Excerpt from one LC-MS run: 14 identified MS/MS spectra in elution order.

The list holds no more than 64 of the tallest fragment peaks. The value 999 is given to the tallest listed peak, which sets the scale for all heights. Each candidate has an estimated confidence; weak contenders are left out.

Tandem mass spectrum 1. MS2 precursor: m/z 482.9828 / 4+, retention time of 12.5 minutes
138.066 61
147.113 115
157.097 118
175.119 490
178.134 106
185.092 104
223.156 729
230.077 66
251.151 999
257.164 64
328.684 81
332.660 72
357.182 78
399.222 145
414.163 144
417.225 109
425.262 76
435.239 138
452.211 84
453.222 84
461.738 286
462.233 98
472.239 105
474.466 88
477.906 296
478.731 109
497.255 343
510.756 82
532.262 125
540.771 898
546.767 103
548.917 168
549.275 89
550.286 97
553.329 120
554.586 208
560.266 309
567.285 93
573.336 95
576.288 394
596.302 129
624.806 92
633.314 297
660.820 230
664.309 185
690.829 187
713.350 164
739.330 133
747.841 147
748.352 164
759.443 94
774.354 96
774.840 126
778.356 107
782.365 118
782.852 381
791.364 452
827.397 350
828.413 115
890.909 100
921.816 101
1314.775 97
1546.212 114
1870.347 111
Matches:
1. HLPSNDNASAHETSHRR (firm, 99%)
Molecular formula: C77H121N31O28
Bonds covered: 11 of 16
Protein's organism: Mus musculus
Neutral mass: 1927.902 Da
Fragment assignments: 157.097 (internal PS-CO); 175.119 (y1); 185.092 (internal PS); 223.156 (a2); 230.077 (internal ND); 251.151 (b2); 328.684 (y5²⁺); 332.660 (b6²⁺); 414.163 (internal PSND); 417.225 (b4-H2O); 435.239 (b4); 453.222 (y7-NH3²⁺); 461.738 (y7²⁺); 478.731 (precursor-NH3⁴⁺); 497.255 (y8²⁺); 532.262 (y9-NH3²⁺); 540.771 (y9²⁺); 549.275 (b5); 560.266 (y15³⁺); 567.285 (y10-H2O²⁺); 576.288 (y10²⁺); 624.806 (y11-NH3²⁺); 633.314 (y11²⁺); 664.309 (b6); 690.829 (y12²⁺); 739.330 (y13-NH3²⁺); 747.841 (y13²⁺); 778.356 (b7); 782.365 (y14-H2O²⁺); 782.852 (y14-NH3²⁺); 791.364 (y14²⁺)

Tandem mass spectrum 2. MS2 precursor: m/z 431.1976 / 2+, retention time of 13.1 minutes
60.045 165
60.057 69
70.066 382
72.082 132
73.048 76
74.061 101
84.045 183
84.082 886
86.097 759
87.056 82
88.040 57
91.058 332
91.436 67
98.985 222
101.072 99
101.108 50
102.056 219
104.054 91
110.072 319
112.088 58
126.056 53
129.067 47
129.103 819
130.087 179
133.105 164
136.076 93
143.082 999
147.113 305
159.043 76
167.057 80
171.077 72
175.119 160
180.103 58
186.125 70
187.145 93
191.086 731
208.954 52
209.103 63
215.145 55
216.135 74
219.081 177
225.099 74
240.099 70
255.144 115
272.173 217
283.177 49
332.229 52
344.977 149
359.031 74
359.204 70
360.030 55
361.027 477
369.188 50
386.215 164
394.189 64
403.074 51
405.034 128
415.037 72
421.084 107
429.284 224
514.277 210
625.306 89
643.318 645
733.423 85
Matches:
1. SMEQNPR (firm, 99%)
Molecular formula: C33H56N12O13S
Bonds covered: 5 of 6
Protein's organism: Mus musculus
Neutral mass: 860.381 Da
Fragment assignments: 60.045 (a1); 70.066 (Imm-P); 84.045 (Imm-E-H2O); 87.056 (Imm-N); 101.072 (Imm-Q); 102.056 (Imm-E); 104.054 (Imm-M); 112.088 (Imm-R-NH3); 175.119 (y1); 191.086 (a2); 219.081 (b2); 255.144 (y2-NH3); 272.173 (y2); 369.188 (y3-NH3); 386.215 (y3); 514.277 (y4); 625.306 (y5-H2O); 643.318 (y5)

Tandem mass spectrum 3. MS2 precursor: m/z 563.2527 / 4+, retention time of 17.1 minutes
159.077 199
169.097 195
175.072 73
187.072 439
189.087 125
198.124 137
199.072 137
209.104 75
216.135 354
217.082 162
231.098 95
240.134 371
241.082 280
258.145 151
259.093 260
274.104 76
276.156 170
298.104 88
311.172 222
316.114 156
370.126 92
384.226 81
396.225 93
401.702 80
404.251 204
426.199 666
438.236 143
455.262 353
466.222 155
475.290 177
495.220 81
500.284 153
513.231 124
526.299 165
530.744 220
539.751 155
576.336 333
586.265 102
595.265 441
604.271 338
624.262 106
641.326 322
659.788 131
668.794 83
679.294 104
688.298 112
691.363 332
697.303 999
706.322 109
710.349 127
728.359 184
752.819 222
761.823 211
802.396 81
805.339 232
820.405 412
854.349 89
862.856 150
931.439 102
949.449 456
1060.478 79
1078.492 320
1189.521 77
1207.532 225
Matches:
1. SKPAAADSEGEEEEEDTAKEK (firm, 99%)
Molecular formula: C90H144N24O43
Bonds covered: 17 of 20
Protein's organism: Mus musculus
Neutral mass: 2248.982 Da
Fragment assignments: 159.077 (internal AD-CO); 169.097 (internal PA); 187.072 (internal AD); 189.087 (internal SE-CO); 198.124 (b2-H2O); 199.072 (internal SE-H2O); 216.135 (b2); 217.082 (internal SE); 231.098 (internal EE-CO); 240.134 (internal PAA); 241.082 (internal EE-H2O); 258.145 (y2-H2O); 259.093 (internal EE); 274.104 (internal ADS); 276.156 (y2); 298.104 (internal EGE-H2O); 311.172 (internal PAAA); 316.114 (internal EGE); 384.226 (b4); 401.702 (y7-H2O²⁺); 404.251 (y3); 426.199 (internal PAAAD); 438.236 (b5-NH3); 455.262 (b5); 466.222 (y8-H2O²⁺); 475.290 (y4); 513.231 (b11-H2O²⁺); 526.299 (b6); 530.744 (y9-H2O²⁺); 539.751 (y9²⁺); 576.336 (y5); 595.265 (y10-H2O²⁺); 604.271 (y10²⁺); 641.326 (b7); 659.788 (y11-H2O²⁺); 668.794 (y11²⁺); 688.298 (y12-H2O²⁺); 691.363 (y6); 697.303 (y12²⁺); 710.349 (b8-H2O); 728.359 (b8); 752.819 (y13-H2O²⁺); 761.823 (y13²⁺); 802.396 (y7-H2O); 805.339 (y14²⁺); 820.405 (y7); 854.349 (y15-NH3²⁺); 862.856 (y15²⁺); 931.439 (y8-H2O); 949.449 (y8); 1060.478 (y9-H2O); 1078.492 (y9); 1189.521 (y10-H2O); 1207.532 (y10)

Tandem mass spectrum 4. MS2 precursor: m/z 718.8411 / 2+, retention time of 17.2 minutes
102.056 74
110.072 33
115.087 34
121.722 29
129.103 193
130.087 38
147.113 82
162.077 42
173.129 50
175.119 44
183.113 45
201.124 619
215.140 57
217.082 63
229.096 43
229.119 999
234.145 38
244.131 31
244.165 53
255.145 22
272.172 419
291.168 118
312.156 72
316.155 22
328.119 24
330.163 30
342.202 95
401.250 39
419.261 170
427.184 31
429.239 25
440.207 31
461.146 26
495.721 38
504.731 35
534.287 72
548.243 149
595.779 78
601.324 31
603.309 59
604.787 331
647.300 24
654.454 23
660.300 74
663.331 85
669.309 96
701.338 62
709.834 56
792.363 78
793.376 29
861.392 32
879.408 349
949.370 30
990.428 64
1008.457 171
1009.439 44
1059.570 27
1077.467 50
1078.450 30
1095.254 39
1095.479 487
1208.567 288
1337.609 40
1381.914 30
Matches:
1. VELSESEEDKGSK (firm, 99%)
Molecular formula: C58H97N15O27
Bonds covered: 11 of 12
Protein's organism: Mus musculus
Neutral mass: 1435.668 Da
Fragment assignments: 102.056 (Imm-E); 129.103 (y1-H2O); 130.087 (y1-NH3); 147.113 (y1); 201.124 (a2); 217.082 (internal SE); 229.119 (b2); 234.145 (y2); 244.131 (internal DK); 291.168 (y3); 342.202 (b3); 401.250 (y4-H2O); 419.261 (y4); 429.239 (b4); 440.207 (y8²⁺); 495.721 (y9-H2O²⁺); 504.731 (y9²⁺); 534.287 (y5); 548.243 (y10²⁺); 595.779 (y11-H2O²⁺); 604.787 (y11²⁺); 660.300 (y12-H2O²⁺); 663.331 (y6); 669.309 (y12²⁺); 709.834 (precursor-H2O²⁺); 861.392 (y8-H2O); 879.408 (y8); 990.428 (y9-H2O); 1008.457 (y9); 1077.467 (y10-H2O); 1078.450 (y10-NH3); 1095.479 (y10); 1208.567 (y11); 1337.609 (y12)

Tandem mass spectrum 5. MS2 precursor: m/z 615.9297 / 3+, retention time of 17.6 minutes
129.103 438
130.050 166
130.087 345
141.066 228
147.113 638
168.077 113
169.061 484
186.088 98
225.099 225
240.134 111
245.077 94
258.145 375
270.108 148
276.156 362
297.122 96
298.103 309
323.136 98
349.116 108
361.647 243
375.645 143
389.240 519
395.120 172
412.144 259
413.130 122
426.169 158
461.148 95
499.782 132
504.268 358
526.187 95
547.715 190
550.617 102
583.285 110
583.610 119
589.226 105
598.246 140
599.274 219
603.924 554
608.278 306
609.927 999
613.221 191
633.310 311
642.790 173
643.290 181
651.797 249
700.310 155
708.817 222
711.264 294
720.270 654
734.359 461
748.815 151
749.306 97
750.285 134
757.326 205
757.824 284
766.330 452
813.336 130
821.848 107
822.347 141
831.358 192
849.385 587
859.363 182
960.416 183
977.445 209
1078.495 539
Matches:
1. QGEDNSHTQDTEDLEK (firm, 99%)
Molecular formula: C72H112N22O35
Bonds covered: 15 of 15
Protein's organism: Mus musculus
Neutral mass: 1844.767 Da
Fragment assignments: 129.103 (y1-H2O); 130.087 (y1-NH3); 147.113 (y1); 168.077 (b2-H2O); 169.061 (b2-NH3); 186.088 (b2); 225.099 (internal SH); 245.077 (internal ED); 258.145 (y2-H2O); 276.156 (y2); 297.122 (b3-H2O); 298.103 (b3-NH3); 375.645 (b7-H2O²⁺); 389.240 (y3); 412.144 (b4-H2O); 413.130 (b4-NH3); 426.169 (b8-H2O²⁺); 504.268 (y4); 526.187 (b5-H2O); 547.715 (b10-H2O²⁺); 599.274 (y10-H2O²⁺); 608.278 (y10²⁺); 609.927 (precursor-H2O³⁺); 613.221 (b6-H2O); 633.310 (y5); 642.790 (y11-H2O²⁺); 643.290 (y11-H2O²⁺ isotope); 651.797 (y11²⁺); 700.310 (y12-NH3²⁺); 708.817 (y12²⁺); 720.270 (b13-H2O²⁺); 734.359 (y6); 750.285 (b7-H2O); 757.326 (y13-H2O²⁺); 757.824 (y13-NH3²⁺); 766.330 (y13²⁺); 821.848 (y14-H2O²⁺); 822.347 (y14-NH3²⁺); 849.385 (y7); 859.363 (y15²⁺); 960.416 (y8-NH3); 977.445 (y8); 1078.495 (y9)

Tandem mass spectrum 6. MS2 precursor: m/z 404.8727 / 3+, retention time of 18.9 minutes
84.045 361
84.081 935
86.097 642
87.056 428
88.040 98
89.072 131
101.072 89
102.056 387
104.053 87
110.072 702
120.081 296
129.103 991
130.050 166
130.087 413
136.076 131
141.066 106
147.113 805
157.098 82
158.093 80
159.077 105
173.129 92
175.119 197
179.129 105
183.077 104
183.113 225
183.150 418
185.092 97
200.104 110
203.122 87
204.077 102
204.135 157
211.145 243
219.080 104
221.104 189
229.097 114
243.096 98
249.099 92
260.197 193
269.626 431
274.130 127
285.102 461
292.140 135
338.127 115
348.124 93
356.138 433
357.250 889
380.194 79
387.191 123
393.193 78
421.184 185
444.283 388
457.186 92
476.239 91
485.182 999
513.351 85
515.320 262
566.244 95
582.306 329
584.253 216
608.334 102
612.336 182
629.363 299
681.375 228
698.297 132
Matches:
1. HM[+15.9949]AEVNASPLK (firm, 98%)
Molecular formula: C51H85N15O17S
Bonds covered: 9 of 10
Protein's organism: Mus musculus
Neutral mass: 1211.596 Da
Fragment assignments: 84.045 (Imm-E-H2O); 84.081 (Imm-K-NH3); 86.097 (Imm-L/I); 87.056 (Imm-N); 102.056 (Imm-E); 104.053 (Imm-M); 110.072 (Imm-H); 129.103 (y1-H2O); 130.087 (y1-NH3); 141.066 (internal AS-H2O); 147.113 (y1); 157.098 (internal SP-CO); 159.077 (internal AS); 179.129 (y3²⁺); 183.150 (internal PL-CO); 185.092 (internal SP); 211.145 (internal PL); 219.080 (internal M[+15.9949]A); 221.104 (b2-CH4SO); 243.096 (b4²⁺); 260.197 (y2); 285.102 (b2); 292.140 (b3-CH4SO); 338.127 (b3-H2O); 348.124 (internal M[+15.9949]AE); 356.138 (b3); 357.250 (y3); 421.184 (b4-CH4SO); 444.283 (y4); 457.186 (a4); 485.182 (b4); 515.320 (y5); 566.244 (b5-H2O); 584.253 (b5); 612.336 (y6-NH3); 629.363 (y6); 698.297 (b6)

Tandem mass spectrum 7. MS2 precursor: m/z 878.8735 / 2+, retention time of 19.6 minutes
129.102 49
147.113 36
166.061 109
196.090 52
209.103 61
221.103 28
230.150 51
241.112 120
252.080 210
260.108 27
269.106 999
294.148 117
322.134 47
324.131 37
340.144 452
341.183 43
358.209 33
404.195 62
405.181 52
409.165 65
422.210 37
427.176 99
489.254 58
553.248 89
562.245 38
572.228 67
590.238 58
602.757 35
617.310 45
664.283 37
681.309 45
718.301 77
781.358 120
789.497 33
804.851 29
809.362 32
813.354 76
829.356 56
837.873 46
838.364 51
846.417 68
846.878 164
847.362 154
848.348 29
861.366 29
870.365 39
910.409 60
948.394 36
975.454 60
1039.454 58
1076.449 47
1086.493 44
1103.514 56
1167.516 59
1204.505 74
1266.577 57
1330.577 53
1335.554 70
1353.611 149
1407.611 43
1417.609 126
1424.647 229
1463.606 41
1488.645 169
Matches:
1. MHASYQETQQMQM[+15.9949]K (firm, 99%)
Molecular formula: C71H113N21O25S3
Bonds covered: 13 of 13
Protein's organism: Mus musculus
Neutral mass: 1755.732 Da
Fragment assignments: 129.102 (y1-H2O); 147.113 (y1); 209.103 (internal HA); 230.150 (y2-CH4SO); 241.112 (a2); 260.108 (internal QM); 269.106 (b2); 294.148 (y2); 322.134 (b3-H2O); 340.144 (b3); 358.209 (y3-CH4SO); 404.195 (y3-H2O); 405.181 (y3-NH3); 409.165 (b4-H2O); 422.210 (y3); 427.176 (b4); 553.248 (y4); 562.245 (a5); 572.228 (b5-H2O); 590.238 (b5); 602.757 (b10²⁺); 617.310 (y5-CH4SO); 664.283 (y5-NH3); 681.309 (y5); 718.301 (b6); 781.358 (y13-CH4SO²⁺); 804.851 (y13-NH3²⁺); 809.362 (y6); 813.354 (y13²⁺); 846.417 (y7-CH4SO); 846.878 (precursor-CH4SO²⁺); 870.365 (precursor-NH3²⁺); 910.409 (y7); 948.394 (b8); 975.454 (y8-CH4SO); 1039.454 (y8); 1076.449 (b9); 1103.514 (y9-CH4SO); 1167.516 (y9); 1204.505 (b10); 1266.577 (y10-CH4SO); 1330.577 (y10); 1335.554 (b11); 1353.611 (y11-CH4SO); 1417.609 (y11); 1424.647 (y12-CH4SO); 1463.606 (b12); 1488.645 (y12)

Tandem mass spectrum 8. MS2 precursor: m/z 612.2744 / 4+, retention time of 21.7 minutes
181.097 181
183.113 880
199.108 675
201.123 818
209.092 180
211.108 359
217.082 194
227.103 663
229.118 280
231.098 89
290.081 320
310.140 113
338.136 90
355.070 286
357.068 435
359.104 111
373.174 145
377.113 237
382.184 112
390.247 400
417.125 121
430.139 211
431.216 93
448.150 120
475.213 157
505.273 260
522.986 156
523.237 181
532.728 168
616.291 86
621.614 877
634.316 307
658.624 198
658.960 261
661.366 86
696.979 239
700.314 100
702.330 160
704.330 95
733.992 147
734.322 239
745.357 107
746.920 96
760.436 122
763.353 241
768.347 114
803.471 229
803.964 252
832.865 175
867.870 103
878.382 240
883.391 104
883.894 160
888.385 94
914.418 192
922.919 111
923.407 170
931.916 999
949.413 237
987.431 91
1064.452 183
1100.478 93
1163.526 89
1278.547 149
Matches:
1. EVEPEPTEEKDVDADEEDSRK (firm, 99%)
Molecular formula: C99H156N26O46
Bonds covered: 15 of 20
Protein's organism: Mus musculus
Neutral mass: 2445.068 Da
Fragment assignments: 181.097 (internal PT-H2O); 199.108 (internal PT); 201.123 (a2); 209.092 (internal EP-H2O); 211.108 (b2-H2O); 227.103 (internal EP); 229.118 (b2); 231.098 (internal TE); 373.174 (y6-H2O²⁺); 382.184 (y6²⁺); 390.247 (y3); 475.213 (y8²⁺); 505.273 (y4); 522.986 (y18⁴⁺); 523.237 (y18⁴⁺ isotope); 532.728 (y9²⁺); 621.614 (y16³⁺); 634.316 (y5); 696.979 (y18³⁺); 700.314 (internal PTEEKD); 763.353 (y6); 768.347 (y13²⁺); 832.865 (y14²⁺); 878.382 (y7); 883.391 (y15²⁺); 883.894 (y15²⁺ isotope); 922.919 (y16-H2O²⁺); 923.407 (y16-NH3²⁺); 931.916 (y16²⁺); 987.431 (y17-H2O²⁺); 1064.452 (y9); 1100.478 (y19-H2O²⁺); 1163.526 (y10); 1278.547 (y11)

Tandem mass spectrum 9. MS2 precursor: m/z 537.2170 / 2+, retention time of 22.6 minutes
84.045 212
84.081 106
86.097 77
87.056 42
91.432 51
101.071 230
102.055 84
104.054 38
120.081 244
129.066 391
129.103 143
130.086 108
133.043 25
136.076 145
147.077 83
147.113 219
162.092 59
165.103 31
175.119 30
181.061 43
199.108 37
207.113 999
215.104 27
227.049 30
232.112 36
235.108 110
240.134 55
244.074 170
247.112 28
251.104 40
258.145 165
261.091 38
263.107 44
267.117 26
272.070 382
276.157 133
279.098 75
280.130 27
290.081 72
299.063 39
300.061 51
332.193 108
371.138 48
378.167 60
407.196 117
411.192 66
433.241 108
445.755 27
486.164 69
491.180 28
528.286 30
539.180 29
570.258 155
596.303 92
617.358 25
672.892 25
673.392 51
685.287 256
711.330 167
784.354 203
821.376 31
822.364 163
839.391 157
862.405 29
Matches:
1. EC[+57.0215]VDYMEK (firm, 99%)
Molecular formula: C44H68N10O17S2
Bonds covered: 6 of 7
Protein's organism: Mus musculus
Neutral mass: 1072.419 Da
Fragment assignments: 84.045 (Imm-E-H2O); 84.081 (Imm-K-NH3); 102.055 (a1); 104.054 (Imm-M); 129.103 (y1-H2O); 130.086 (y1-NH3); 133.043 (Imm-C(cam)); 136.076 (Imm-Y); 147.113 (y1); 258.145 (y2-H2O); 272.070 (b2-H2O); 276.157 (y2); 290.081 (b2); 371.138 (b3-H2O); 378.167 (internal VDY); 407.196 (y3); 486.164 (b4-H2O); 539.180 (internal DYME); 570.258 (y4); 685.287 (y5); 784.354 (y6)
Probably co-isolated: SFQDYTGQK [z=2] - 235.108 (b2); 332.193 (y3); 433.241 (y4); 596.303 (y5); 711.330 (y6); 839.391 (y7)

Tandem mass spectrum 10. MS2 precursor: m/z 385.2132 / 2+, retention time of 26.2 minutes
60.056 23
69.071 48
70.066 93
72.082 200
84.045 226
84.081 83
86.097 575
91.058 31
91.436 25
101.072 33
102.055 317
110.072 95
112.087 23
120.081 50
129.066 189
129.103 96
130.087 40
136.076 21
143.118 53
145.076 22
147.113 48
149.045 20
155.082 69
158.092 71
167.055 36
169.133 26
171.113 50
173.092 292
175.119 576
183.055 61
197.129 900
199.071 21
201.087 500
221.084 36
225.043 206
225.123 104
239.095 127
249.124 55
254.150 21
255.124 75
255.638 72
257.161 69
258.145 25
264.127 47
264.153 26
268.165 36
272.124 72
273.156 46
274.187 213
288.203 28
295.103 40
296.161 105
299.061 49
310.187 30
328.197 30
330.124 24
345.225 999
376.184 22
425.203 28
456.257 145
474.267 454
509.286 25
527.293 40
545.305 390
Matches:
1. [-17.0265]-QIAEAVR (firm, 99%)
Molecular formula: C33H56N10O11
Bonds covered: 5 of 6
Neutral mass: 768.412 Da
Fragment assignments: 72.082 (Imm-V); 84.045 (a1); 86.097 (Imm-L/I); 101.072 (Imm-Q); 102.055 (Imm-E); 112.087 (Imm-R-NH3); 143.118 (internal AV-CO); 158.092 (y1-NH3); 171.113 (internal AV); 173.092 (internal AE-CO); 175.119 (y1); 197.129 (a2); 201.087 (internal AE); 225.123 (b2); 257.161 (y2-NH3); 264.153 (y5-H2O²⁺); 268.165 (a3); 272.124 (internal AEA); 273.156 (y5²⁺); 274.187 (y2); 296.161 (b3); 328.197 (y3-NH3); 345.225 (y3); 425.203 (b4); 456.257 (y4-H2O); 474.267 (y4); 527.293 (y5-H2O); 545.305 (y5)

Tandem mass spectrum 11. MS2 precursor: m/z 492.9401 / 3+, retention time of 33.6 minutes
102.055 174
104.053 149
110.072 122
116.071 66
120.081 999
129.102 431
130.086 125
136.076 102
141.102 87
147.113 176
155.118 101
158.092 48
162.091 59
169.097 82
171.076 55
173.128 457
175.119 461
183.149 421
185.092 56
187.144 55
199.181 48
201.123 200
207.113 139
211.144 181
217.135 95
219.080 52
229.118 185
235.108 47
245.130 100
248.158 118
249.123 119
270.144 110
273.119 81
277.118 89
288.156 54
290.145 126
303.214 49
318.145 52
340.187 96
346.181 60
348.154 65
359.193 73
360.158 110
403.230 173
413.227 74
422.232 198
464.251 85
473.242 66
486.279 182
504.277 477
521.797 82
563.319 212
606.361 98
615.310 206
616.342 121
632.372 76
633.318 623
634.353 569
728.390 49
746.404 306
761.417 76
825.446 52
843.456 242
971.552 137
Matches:
1. KFSTVAPLETLDR (firm, 99%)
Molecular formula: C66H109N17O21
Bonds covered: 9 of 12
Protein's organism: Mus musculus
Neutral mass: 1475.798 Da
Fragment assignments: 102.055 (Imm-E); 120.081 (Imm-F); 141.102 (internal AP-CO); 158.092 (y1-NH3); 169.097 (internal AP); 173.128 (internal TV-CO); 175.119 (y1); 183.149 (internal PL-CO); 201.123 (internal TV); 207.113 (internal FS-CO); 211.144 (internal PL); 229.118 (internal LD); 235.108 (internal FS); 270.144 (internal STV-H2O); 273.119 (y2-NH3); 288.156 (internal STV); 290.145 (y2); 340.187 (internal PLE); 359.193 (internal STVA); 403.230 (y3); 413.227 (y7-H2O²⁺); 422.232 (y7²⁺); 464.251 (b4); 504.277 (y4); 563.319 (b5); 606.361 (a6); 615.310 (y5-H2O); 616.342 (b6-H2O); 633.318 (y5); 634.353 (b6); 728.390 (y6-H2O); 746.404 (y6); 825.446 (y7-H2O); 843.456 (y7)

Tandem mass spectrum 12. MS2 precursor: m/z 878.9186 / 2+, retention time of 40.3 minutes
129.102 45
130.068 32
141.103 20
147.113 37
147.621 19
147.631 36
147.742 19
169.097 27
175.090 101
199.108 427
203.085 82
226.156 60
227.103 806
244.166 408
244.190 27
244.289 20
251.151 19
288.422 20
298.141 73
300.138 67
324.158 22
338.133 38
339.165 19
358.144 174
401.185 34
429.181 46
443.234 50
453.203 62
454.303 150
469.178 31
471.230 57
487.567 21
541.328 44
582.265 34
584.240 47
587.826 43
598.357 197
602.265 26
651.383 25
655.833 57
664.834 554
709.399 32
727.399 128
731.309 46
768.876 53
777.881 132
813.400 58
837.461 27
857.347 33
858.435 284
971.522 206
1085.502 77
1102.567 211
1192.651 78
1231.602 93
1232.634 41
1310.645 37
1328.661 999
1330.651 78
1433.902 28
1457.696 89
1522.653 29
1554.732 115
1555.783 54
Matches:
1. MAPEPEMLMEGSPLPK (firm, 99%)
Molecular formula: C76H125N17O24S3
Bonds covered: 13 of 15
Protein's organism: Mus musculus
Neutral mass: 1755.823 Da
Fragment assignments: 129.102 (y1-H2O); 141.103 (internal AP-CO); 147.113 (y1); 169.097 (internal AP); 175.090 (a2); 199.108 (internal PE-CO); 203.085 (b2); 226.156 (y2-H2O); 227.103 (internal PE); 244.166 (y2); 298.141 (internal APE); 300.138 (b3); 324.158 (internal PEP); 358.144 (internal PEM); 401.185 (a4); 429.181 (b4); 454.303 (y4); 471.230 (internal PEML); 584.240 (internal PEPEM); 598.357 (y6); 602.265 (internal PEMLM); 655.833 (y12-H2O²⁺); 664.834 (y12²⁺); 727.399 (y7); 731.309 (internal PEMLME); 768.876 (y14-H2O²⁺); 777.881 (y14²⁺); 813.400 (y15²⁺); 858.435 (y8); 971.522 (y9); 1102.567 (y10); 1231.602 (y11); 1310.645 (y12-H2O); 1328.661 (y12); 1457.696 (y13)

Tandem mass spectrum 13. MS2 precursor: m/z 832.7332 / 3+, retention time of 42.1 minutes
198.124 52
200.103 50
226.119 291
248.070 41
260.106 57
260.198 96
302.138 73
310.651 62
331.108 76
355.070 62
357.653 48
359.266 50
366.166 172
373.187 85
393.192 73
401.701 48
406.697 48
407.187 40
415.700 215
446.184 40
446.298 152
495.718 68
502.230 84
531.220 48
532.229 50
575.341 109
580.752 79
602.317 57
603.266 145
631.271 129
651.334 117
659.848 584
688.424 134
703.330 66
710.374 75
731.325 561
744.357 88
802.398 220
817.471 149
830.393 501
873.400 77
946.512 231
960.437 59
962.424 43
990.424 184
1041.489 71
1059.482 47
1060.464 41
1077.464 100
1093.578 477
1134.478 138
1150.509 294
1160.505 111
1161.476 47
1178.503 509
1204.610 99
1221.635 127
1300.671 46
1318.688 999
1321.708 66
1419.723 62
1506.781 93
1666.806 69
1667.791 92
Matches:
1. GRGTC[+57.0215]AQVC[+57.0215]STPQFEELESVLK (firm, 99%)
Molecular formula: C104H170N30O37S2
Bonds covered: 16 of 21
Neutral mass: 2495.178 Da
Fragment assignments: 198.124 (internal PQ-CO); 200.103 (internal AQ); 226.119 (internal PQ); 248.070 (internal C[+57.0215]S); 260.106 (internal VC[+57.0215]); 260.198 (y2); 302.138 (b6²⁺); 357.653 (b7-NH3²⁺); 359.266 (y3); 366.166 (b7²⁺); 373.187 (internal PQF); 406.697 (b8-H2O²⁺); 407.187 (b8-NH3²⁺); 415.700 (b8²⁺); 446.298 (y4); 495.718 (b9²⁺); 502.230 (internal PQFE); 532.229 (b5); 575.341 (y5); 580.752 (b11-H2O²⁺); 602.317 (y10-H2O²⁺); 603.266 (b6); 631.271 (internal PQFEE); 651.334 (y11-NH3²⁺); 659.848 (y11²⁺); 688.424 (y6); 703.330 (a7); 710.374 (y12²⁺); 731.325 (b7); 744.357 (internal PQFEEL); 802.398 (a8); 817.471 (y7); 830.393 (b8); 946.512 (y8); 962.424 (a9); 990.424 (b9); 1060.464 (b19-H2O²⁺); 1077.464 (b10); 1093.578 (y9); 1150.509 (a11); 1160.505 (b11-H2O); 1161.476 (b11-NH3); 1178.503 (b11); 1204.610 (y10-NH3); 1221.635 (y10); 1300.671 (y11-H2O); 1318.688 (y11); 1419.723 (y12); 1506.781 (y13); 1666.806 (y14)

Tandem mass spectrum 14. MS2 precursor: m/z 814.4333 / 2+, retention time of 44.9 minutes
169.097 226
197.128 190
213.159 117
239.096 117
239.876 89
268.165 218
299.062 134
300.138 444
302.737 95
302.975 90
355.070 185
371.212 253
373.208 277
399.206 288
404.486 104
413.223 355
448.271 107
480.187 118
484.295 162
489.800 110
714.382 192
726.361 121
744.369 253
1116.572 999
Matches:
1. VPAMLPAFSPMLPEK (good, 90%)
Molecular formula: C76H122N16O19S2
Bonds covered: 6 of 14
Protein's organism: Mus musculus
Neutral mass: 1626.852 Da
Fragment assignments: 169.097 (internal PA); 197.128 (b2); 268.165 (b3); 300.138 (internal PAM); 371.212 (a4); 373.208 (y3); 399.206 (b4); 413.223 (internal PAML); 714.382 (y6); 1116.572 (y10)

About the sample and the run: Organism: Mus musculus. Experimental condition: strain: B16F10; material: cells; genotype: stable expression of TurboID-MFN2; extract: streptavidin pull-down of biotinylated proteins. Protease: trypsin. Instrument used: Q Exactive. Fragmentation used: HCD.